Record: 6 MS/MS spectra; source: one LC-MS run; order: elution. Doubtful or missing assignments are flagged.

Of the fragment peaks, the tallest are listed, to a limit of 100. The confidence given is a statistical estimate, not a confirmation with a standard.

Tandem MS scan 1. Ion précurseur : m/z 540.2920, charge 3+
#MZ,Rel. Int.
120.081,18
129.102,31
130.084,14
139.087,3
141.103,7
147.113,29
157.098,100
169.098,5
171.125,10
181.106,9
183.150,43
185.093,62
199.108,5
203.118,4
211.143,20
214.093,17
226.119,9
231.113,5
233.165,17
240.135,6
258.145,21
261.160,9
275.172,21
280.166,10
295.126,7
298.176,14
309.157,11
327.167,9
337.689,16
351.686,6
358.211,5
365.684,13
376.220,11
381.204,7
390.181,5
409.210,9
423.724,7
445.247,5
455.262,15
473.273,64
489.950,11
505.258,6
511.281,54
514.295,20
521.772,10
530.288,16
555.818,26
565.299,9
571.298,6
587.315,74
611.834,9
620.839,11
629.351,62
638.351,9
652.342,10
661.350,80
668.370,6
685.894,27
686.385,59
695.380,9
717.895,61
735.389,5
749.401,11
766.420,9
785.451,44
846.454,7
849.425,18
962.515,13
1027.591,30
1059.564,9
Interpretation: SPLFM(ox)GK(cam)VVNPTQK
Confidence: 0.75
Alternative assignments: other (0.25)
Annotated peaks: imm F = 120.081; y1-H2O = 129.102; y1 = 147.113; a2 = 157.098; internal-PL-CO = 183.150; b2 = 185.093; internal-PT = 199.108; internal-PL = 211.143; internal-LF-CO = 233.165; y2-NH3 = 258.145; internal-LF = 261.160; y2 = 275.172; b3-H2O = 280.166; b3 = 298.176; internal-PTQ-H2O = 309.157; internal-PTQ = 327.167; y3-H2O = 358.211; y3 = 376.220; internal-M(ox)GK(cam) = 390.181; b4 = 445.247; y4-H2O = 455.262; y4 = 473.273; y13^3+ = 511.281; y9^2+ = 514.295; y5 = 587.315; y11-CH4SO^2+ = 629.351; y11-H2O^2+ = 652.342; y11^2+ = 661.350; y6-H2O = 668.370; y12-CH4SO^2+ = 685.894; y6 = 686.385; y12^2+ = 717.895; y13^2+ = 766.420; y7 = 785.451; y9 = 1027.591

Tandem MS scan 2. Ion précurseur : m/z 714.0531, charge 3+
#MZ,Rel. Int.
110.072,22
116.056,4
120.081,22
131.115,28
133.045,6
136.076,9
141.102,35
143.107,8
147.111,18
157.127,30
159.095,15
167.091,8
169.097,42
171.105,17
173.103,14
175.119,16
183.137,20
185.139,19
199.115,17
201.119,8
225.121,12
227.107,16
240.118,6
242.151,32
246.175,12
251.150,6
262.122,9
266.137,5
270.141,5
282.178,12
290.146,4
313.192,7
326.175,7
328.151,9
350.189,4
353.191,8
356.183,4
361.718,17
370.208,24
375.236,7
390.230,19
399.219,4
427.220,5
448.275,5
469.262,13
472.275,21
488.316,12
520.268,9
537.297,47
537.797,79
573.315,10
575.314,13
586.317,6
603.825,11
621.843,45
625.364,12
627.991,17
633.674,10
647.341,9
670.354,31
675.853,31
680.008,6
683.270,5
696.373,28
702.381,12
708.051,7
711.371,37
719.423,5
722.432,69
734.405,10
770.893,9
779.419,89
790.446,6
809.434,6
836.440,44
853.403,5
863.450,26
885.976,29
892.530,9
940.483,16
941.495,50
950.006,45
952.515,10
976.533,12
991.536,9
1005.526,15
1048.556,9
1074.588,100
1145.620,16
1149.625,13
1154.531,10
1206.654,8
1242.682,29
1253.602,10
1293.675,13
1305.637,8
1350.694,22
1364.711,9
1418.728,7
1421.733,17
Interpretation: unassigned

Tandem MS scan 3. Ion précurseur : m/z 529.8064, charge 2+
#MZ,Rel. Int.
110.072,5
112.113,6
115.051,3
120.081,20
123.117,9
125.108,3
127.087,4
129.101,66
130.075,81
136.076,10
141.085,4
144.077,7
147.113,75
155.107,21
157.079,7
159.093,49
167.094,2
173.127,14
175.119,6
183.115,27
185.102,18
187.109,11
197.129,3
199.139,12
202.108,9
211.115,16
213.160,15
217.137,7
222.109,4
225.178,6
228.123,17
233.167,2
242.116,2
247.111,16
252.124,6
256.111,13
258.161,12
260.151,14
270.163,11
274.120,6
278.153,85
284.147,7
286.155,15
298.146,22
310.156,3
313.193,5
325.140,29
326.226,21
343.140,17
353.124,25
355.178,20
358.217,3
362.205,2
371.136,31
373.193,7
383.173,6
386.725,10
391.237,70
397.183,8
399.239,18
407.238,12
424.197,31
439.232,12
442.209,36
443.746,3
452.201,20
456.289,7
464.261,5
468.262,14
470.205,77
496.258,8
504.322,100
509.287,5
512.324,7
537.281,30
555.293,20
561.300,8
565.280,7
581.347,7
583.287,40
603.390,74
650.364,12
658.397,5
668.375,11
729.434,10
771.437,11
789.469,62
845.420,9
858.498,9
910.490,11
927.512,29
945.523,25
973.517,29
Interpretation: LS(-h2o)SWVLLMK
Confidence: 0.55
Alternative assignments: LSS(-h2o)WVLLMK (0.35)
The peaks do not settle the modification site.
Protein match: Alpha-1-antitrypsin (SERPINA1, P01009); Residues: 259-267
Annotated peaks for the first candidate: y1-H2O = 129.101; y1 = 147.113; imm W = 159.093; b2 = 183.115; y2 = 278.153; internal-S(-h2o)SW = 343.140; internal-LLM = 358.217; y6-NH3^2+ = 386.725; y3 = 391.237; internal-WVL = 399.239; internal-S(-h2o)SWV = 442.209; y8-H2O^2+ = 464.261; y4 = 504.322; internal-WVLL = 512.324; b5-H2O = 537.281; b5 = 555.293; y5 = 603.390; b6-H2O = 650.364; b6 = 668.375; y6 = 789.469; y7-H2O = 858.498; y8-H2O = 927.512; y8 = 945.523

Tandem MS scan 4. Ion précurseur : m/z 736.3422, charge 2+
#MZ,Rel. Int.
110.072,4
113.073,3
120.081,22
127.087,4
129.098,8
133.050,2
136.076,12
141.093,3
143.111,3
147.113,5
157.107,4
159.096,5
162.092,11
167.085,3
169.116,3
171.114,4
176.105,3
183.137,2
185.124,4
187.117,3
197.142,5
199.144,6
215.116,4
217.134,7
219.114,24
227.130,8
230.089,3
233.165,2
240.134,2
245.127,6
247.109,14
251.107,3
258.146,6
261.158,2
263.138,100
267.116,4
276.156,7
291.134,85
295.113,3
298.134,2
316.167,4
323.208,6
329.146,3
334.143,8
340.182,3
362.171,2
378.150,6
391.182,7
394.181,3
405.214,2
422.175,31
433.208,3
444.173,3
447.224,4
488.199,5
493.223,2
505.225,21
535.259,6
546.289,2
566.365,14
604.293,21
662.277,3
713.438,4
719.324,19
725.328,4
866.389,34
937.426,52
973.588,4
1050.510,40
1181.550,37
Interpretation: (+26)-TYMLAFDVNDEK
Confidence: 0.70
Alternative assignments: other (0.30)
Annotated peaks: imm F = 120.081; imm Y = 136.076; y1 = 147.113; internal-AF = 219.114; y2-H2O = 258.146; a2 = 263.138; internal-YM-CO = 267.116; y2 = 276.156; b2 = 291.134; internal-YM = 295.113; internal-MLA = 316.167; internal-DVN = 329.146; internal-FDV = 362.171; y3 = 391.182; a3 = 394.181; b3 = 422.175; internal-AFDV = 433.208; internal-DVND = 444.173; internal-LAFD = 447.224; y4-NH3 = 488.199; y4 = 505.225; b4 = 535.259; y5 = 604.293; y6 = 719.324; y7 = 866.389; y8 = 937.426; y9 = 1050.510; y10 = 1181.550

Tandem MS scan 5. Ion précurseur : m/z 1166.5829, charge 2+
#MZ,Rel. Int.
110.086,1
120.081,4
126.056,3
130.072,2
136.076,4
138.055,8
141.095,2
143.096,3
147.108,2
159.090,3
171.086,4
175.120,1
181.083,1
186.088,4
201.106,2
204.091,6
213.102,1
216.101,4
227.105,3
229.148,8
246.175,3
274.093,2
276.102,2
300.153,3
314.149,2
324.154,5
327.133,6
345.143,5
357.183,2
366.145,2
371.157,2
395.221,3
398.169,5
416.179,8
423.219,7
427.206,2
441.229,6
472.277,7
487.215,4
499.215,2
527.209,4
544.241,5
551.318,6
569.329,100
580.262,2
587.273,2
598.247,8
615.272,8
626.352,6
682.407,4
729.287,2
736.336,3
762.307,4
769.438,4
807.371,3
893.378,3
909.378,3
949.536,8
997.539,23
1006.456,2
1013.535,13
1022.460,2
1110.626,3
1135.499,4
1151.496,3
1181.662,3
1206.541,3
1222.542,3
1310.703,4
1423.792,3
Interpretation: (cam)-GTEAAGAM(ox)FLEAIPMSIPPEVK
Confidence: 0.65
Alternative assignments: GTE(cam)AAGAM(ox)FLEAIPMSIPPEVK (0.05); other (0.30)
The peaks do not settle the modification site.
Annotated peaks for the first candidate: imm F = 120.081; b2 = 216.101; internal-PE = 227.105; internal-GAM(ox) = 276.102; internal-PPE = 324.154; b3-H2O = 327.133; b3 = 345.143; internal-AM(ox)F = 366.145; b4-H2O = 398.169; b4 = 416.179; y4 = 472.277; b5 = 487.215; b6 = 544.241; y5-H2O = 551.318; y5 = 569.329; b7 = 615.272; y6 = 682.407; b8 = 762.307; y7 = 769.438; b9 = 909.378; y9 = 997.539; b10 = 1022.460; y10 = 1110.626; b11 = 1151.496; y11 = 1181.662; b12 = 1222.542; y12 = 1310.703; y13 = 1423.792

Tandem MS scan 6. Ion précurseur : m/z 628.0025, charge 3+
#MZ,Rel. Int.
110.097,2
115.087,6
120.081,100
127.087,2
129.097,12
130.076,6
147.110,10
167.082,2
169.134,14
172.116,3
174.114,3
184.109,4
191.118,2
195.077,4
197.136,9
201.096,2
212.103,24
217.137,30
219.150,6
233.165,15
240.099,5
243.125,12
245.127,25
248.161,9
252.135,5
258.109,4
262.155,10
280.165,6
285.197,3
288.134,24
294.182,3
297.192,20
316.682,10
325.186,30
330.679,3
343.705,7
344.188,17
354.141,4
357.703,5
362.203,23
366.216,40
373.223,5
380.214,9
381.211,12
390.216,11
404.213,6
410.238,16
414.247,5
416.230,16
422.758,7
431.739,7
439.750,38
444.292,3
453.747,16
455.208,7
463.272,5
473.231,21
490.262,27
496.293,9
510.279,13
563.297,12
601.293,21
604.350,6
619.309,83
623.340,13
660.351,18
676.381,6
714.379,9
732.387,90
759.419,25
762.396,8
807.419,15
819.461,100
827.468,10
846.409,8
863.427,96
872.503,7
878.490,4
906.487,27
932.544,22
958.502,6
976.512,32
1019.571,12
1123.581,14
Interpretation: (+26)-FNKPFVFLMIEQNTK
Confidence: 0.80
Alternative assignments: other (0.20)
Annotated peaks: imm F = 120.081; internal-EQ-H2O = 240.099; internal-PF = 245.127; y2 = 248.161; internal-EQ = 258.109; b2 = 288.134; b5^2+ = 330.679; y3 = 362.203; internal-KPF = 373.223; b6^2+ = 380.214; b3 = 416.230; b7^2+ = 453.747; y4-NH3 = 473.231; y4 = 490.262; y5-H2O = 601.293; internal-PFVFL = 604.350; y5 = 619.309; b10-H2O^2+ = 623.340; b5 = 660.351; y6-H2O = 714.379; y6 = 732.387; b6 = 759.419; y7-NH3 = 846.409; y7 = 863.427; a7 = 878.490; b7 = 906.487; y8-H2O = 958.502; y8 = 976.512; b8 = 1019.571; y9 = 1123.581

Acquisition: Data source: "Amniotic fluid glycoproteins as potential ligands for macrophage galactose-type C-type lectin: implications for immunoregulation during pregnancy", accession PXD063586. This one is from Homo sapiens. The study tests whether human amniotic fluid glycoproteins bind the macrophage galactose-type C-type lectin (MGL, CLEC10A), a possible immunoregulatory route during pregnancy. Amniotic fluid proteins were isolated by MGL pull-down and by the GalNAc-binding lectins WFL and VVL, and identified by LC-MS/MS. MGL-isolated proteins were also separated by gel into fractions. The sample: material: amniotic fluid. Proteolytic enzyme: trypsin. MS instrument: Orbitrap Exploris 480.